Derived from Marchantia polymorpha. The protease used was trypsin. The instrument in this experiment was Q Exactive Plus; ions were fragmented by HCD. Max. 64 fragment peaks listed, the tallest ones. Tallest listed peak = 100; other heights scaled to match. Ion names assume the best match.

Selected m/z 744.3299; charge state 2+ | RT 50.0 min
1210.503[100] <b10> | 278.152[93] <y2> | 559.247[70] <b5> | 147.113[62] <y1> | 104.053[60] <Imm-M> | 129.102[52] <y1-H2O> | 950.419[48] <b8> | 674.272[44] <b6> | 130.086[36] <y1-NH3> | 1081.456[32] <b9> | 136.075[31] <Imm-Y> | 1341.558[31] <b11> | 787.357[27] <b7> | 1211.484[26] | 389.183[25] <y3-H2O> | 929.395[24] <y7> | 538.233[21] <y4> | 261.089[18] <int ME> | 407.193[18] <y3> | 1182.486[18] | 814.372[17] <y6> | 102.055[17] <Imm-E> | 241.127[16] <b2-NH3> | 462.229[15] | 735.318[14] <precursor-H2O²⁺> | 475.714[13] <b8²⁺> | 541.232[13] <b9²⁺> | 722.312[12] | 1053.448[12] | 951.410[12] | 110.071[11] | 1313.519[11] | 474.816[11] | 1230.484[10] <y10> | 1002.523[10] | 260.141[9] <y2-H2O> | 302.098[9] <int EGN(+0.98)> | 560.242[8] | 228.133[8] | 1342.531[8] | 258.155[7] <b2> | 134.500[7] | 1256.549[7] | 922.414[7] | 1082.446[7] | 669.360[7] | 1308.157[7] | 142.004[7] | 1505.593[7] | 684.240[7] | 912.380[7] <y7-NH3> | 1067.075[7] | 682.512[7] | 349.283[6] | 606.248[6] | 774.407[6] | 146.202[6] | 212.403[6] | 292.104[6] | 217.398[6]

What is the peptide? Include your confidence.
TREGN(+0.98)DLYMEMK (0.98)

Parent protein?
ATP synthase subunit beta, chloroplastic (atpB, P06284), residues 204 to 215.